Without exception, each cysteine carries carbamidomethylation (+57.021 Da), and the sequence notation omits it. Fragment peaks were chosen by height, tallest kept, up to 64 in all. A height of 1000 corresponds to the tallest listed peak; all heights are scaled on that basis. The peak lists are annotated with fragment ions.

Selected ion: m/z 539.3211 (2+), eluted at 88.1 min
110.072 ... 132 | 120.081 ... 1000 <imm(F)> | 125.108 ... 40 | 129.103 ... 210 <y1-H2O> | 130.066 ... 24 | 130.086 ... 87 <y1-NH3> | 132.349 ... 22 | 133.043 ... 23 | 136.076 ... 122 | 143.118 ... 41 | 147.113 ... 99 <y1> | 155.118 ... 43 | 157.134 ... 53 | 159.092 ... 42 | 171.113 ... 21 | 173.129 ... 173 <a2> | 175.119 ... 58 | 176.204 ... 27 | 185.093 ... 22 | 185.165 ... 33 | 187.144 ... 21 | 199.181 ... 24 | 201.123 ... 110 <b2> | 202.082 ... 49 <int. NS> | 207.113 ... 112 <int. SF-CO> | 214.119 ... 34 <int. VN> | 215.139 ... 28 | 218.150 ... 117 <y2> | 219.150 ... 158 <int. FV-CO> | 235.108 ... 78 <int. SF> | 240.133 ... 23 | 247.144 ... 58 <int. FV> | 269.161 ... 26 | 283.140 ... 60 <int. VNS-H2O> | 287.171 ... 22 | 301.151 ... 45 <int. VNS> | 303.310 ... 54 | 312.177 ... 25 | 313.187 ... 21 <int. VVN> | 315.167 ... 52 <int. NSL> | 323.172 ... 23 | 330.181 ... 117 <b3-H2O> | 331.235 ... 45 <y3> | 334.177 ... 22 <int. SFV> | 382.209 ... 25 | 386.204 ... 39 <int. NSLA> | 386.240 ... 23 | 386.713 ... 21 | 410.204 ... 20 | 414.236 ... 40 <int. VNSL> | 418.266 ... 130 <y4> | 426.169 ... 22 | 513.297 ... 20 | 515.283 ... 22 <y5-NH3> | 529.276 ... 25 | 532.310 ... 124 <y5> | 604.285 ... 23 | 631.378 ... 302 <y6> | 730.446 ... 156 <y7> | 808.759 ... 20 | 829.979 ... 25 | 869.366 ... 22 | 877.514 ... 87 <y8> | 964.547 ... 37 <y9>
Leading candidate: LSFVVNSLAK (secure)
Modified residues: none
Molecular formula: C50H84N12O14
Precursor error: +4.3 ppm
Matched intensity: 75%
Backbone bonds with an ion: 9 of 9
From protein: BPI fold-containing family B member 1 (Bpifb1, Q61114)
Neutral mass: 1076.628 Da

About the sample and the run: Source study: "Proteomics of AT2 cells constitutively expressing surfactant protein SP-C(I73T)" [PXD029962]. The origin of the sample is Mus musculus. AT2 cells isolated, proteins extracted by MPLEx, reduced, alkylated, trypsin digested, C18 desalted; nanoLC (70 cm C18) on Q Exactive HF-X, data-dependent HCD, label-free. Sample conditions: strain: C57BL/6J; material: isolated lung alveolar type 2 cells; genotype: Sftpc I73T knock-in (I73T/CreERT). The peptides come from proteins digested with trypsin. MS/MS fragmentation: HCD.